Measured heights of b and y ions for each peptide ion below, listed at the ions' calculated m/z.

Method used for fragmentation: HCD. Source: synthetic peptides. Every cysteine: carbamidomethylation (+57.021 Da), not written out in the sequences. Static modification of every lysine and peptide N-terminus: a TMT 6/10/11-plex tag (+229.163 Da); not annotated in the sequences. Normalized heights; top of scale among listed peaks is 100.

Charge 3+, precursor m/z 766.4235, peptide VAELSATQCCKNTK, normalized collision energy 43
329.239 [100] "b(1)" / 529.318 [91] "b(3)" / 400.276 [58] "b(2)" / 376.276 [40] "y(1)" / 642.402 [28] "b(4)" / 729.434 [27] "b(5)" / 477.323 [20] "y(2)" / 591.366 [20] "y(3)" /
800.472 [10] "b(6)" / 901.519 [7] "b(7)" / 634.846 [4] "y(6)(2+)" / 474.816 [3] "y(4)(2+)" / 554.831 [3] "y(5)(2+)" / 828.434 [3] "y(10)(2+)" / 1029.578 [3] "b(8)" / 1268.686 [3] "y(6)" /
749.400 [2] "y(8)(2+)" / 948.624 [2] "y(4)" / 985.016 [2] "y(13)(2+)" / 1108.655 [2] "y(5)" / 1189.608 [2] "b(9)" / 698.876 [1] "y(7)(2+)" / 784.918 [1] "y(9)(2+)" / 949.497 [1] "y(12)(2+)" /
1396.744 [1] "y(7)"

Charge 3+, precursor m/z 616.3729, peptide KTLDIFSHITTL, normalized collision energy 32
632.389 [100] "b(7)(2+)" / 700.919 [46] "b(8)(2+)" / 458.797 [30] "b(4)(2+)" / 588.873 [28] "b(6)(2+)" / 233.150 [14] "y(2)" / 515.339 [14] "b(5)(2+)" / 334.197 [5] "y(3)" / 1263.771 [5] "b(7)" /
757.461 [4] "b(9)(2+)" / 132.102 [2] "y(1)" / 294.218 [2] "b(1)(2+)" / 344.742 [2] "b(2)(2+)" / 401.284 [2] "b(3)(2+)" / 447.281 [2] "y(4)" / 916.587 [2] "b(4)" / 584.340 [1] "y(5)" /
1176.739 [1] "b(6)"

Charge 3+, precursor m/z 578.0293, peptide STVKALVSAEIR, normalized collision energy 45
288.203 [100] "y(2)" / 175.119 [85] "y(1)" / 473.310 [53] "b(5)(2+)" / 529.852 [52] "b(6)(2+)" / 437.792 [31] "b(4)(2+)" / 622.903 [31] "b(8)(2+)" / 579.387 [30] "b(7)(2+)" / 418.250 [23] "b(2)" /
787.467 [20] "y(7)" / 858.504 [20] "y(8)" / 317.202 [17] "b(1)" / 517.318 [16] "b(3)" / 575.315 [14] "y(5)" / 674.383 [13] "y(6)" / 658.421 [10] "b(9)(2+)" / 608.385 [7] "y(9)(2+)" /
722.942 [6] "b(10)(2+)" / 874.576 [5] "b(4)" / 417.246 [4] "y(3)" / 488.283 [4] "y(4)" / 708.443 [4] "y(11)(2+)" / 1215.762 [4] "y(9)" / 657.919 [3] "y(10)(2+)" / 779.484 [3] "b(11)(2+)" /
945.613 [3] "b(5)"

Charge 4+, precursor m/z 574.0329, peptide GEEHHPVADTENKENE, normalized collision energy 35
682.336 [100] "b(4)" / 410.201 [93] "b(5)(2+)" / 601.294 [79] "b(9)(2+)" / 716.339 [71] "b(11)(2+)" / 819.395 [62] "b(5)" / 508.262 [46] "b(7)(2+)" / 148.060 [44] "y(1)" / 634.995 [39] "b(13)(3+)" /
543.780 [38] "b(8)(2+)" / 545.277 [34] "b(3)" / 678.009 [25] "b(14)(3+)" / 262.103 [16] "y(2)" / 651.817 [14] "b(10)(2+)" / 773.360 [13] "b(12)(2+)" / 416.234 [11] "b(2)" / 458.727 [11] "b(6)(2+)" /
401.198 [9] "b(9)(3+)"